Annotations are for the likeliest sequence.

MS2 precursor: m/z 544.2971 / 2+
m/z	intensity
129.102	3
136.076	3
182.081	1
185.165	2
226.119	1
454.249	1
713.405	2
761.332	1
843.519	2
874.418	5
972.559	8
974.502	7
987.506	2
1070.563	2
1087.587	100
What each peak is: 843.519 is y7 | 972.559 is y8 +E | 713.405 is y6-NH3 | 1087.587 is p
Interpretation: DELSRQRAL (confidence 0.90)
Elemental formula: C44H78N16O16
Calculated monoisotopic mass: 1086.5782 Da
Precursor error: +1.4 ppm
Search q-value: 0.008
Protein: Probable helicase senataxin (SETX, Q7Z333)
Position in protein: 2092-2100
Taxon: Homo sapiens
Precursor neutral mass: 1086.580 Da
Residues the ladder does not order: L3-L9

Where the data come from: Species of origin: Homo sapiens. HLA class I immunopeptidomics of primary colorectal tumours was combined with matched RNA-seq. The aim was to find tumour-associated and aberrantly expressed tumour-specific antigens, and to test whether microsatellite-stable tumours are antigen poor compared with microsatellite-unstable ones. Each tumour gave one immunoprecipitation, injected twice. The peptides were analyzed without enzymatic digestion. Instrument: Orbitrap Ascend.